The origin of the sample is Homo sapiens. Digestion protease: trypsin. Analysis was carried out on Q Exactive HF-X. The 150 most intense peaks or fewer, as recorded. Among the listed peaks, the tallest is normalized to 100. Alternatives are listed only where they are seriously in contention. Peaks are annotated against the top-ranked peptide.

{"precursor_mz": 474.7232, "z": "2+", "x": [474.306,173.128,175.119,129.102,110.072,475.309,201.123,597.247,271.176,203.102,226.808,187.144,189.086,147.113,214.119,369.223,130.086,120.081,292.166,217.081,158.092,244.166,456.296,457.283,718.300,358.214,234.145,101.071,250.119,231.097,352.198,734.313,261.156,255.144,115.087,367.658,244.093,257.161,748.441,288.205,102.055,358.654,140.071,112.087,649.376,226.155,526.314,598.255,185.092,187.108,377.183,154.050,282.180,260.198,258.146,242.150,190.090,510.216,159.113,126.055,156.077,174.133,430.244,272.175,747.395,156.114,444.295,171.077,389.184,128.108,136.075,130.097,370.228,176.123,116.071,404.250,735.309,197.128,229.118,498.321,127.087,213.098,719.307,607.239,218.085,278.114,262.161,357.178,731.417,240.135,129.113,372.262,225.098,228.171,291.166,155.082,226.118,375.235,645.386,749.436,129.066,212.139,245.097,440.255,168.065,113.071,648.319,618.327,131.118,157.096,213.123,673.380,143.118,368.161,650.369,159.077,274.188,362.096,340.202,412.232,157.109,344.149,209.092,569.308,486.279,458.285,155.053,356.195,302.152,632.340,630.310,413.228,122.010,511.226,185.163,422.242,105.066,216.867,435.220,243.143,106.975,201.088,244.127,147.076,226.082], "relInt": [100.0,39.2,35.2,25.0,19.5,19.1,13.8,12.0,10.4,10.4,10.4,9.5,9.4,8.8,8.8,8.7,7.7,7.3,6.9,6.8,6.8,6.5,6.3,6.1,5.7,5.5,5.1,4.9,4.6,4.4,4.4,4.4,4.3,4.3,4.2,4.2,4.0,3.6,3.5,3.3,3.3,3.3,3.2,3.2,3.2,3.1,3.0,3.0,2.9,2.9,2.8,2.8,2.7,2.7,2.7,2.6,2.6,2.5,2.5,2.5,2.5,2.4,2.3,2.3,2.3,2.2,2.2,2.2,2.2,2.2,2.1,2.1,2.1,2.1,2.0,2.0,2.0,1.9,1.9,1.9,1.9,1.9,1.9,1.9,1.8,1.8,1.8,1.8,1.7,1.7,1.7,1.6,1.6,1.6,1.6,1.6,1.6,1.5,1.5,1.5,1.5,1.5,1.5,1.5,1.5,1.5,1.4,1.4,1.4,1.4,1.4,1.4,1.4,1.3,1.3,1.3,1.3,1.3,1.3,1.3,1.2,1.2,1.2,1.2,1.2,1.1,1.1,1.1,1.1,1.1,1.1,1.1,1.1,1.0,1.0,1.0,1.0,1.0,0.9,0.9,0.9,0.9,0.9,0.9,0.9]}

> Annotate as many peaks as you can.
110.07 → Imm-H
112.09 → Imm-R-NH3
129.11 → Imm-R
157.11 → y1-H2O
158.09 → y1-NH3
175.12 → y1
176.12 → y1 M+1
187.14 → a2
197.13 → b2-H2O
257.16 → y2-NH3
274.19 → y2
352.20 → b3
358.65 → y6-H2O++
367.66 → y6++
368.16 → y6++ M+1
510.22 → y4
597.25 → y5
598.26 → y5 M+1
734.31 → y6

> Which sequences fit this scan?
1) TLHSC[Methylthio]SVR | 95%

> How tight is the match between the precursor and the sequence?
Against the calculated m/z of 474.7231, the error is +0.1 ppm.

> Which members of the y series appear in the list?
y1, y2, y4, y5 and y6.

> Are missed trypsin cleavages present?
No site was missed.